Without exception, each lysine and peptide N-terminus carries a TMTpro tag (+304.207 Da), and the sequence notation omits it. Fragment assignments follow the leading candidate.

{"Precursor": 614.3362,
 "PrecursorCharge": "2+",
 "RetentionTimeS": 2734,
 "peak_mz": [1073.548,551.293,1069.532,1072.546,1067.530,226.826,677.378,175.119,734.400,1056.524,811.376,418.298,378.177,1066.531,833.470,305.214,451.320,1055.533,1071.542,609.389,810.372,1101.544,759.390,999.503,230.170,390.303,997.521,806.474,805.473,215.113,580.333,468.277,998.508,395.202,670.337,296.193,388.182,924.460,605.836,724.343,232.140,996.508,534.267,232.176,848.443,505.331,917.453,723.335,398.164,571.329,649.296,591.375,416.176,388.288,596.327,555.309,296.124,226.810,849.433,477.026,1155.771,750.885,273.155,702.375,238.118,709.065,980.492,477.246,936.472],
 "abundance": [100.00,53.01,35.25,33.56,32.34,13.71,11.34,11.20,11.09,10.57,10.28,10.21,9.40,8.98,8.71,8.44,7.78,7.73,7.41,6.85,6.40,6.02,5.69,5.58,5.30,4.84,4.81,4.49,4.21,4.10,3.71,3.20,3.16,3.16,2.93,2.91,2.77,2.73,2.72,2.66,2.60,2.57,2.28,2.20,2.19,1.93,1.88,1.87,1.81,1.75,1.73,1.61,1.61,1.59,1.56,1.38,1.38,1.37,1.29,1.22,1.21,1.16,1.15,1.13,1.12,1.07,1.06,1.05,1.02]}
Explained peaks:
* 175.119 = y1+
* 215.113 = y2-NH3+
* 232.140 = y2+
* 305.214 = intact tag
* 378.177 = y3-NH3+
* 390.303 = a1+
* 395.202 = y3+
* 418.298 = b1+
* 477.246 = y4-NH3+
* 505.331 = b2+
* 534.267 = y5-NH3+
* 551.293 = y5+
* 649.296 = y6-NH3+
* 677.378 = b4+
* 723.335 = y7+
* 734.400 = b5+
* 805.473 = a6+
* 810.372 = y8+
* 833.470 = b6+
Match: ISGDGVYGR
Assignment confidence: high, 99%
PTMs: only the fixed ones | Formula: C47[13C]7H87N13[15N]2O17 | Theoretical neutral mass: 1226.6580 Da | Cleavages seen: 7 of 8 | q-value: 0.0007

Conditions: Digestion protease: trypsin. Spectra from Orbitrap Fusion Lumos.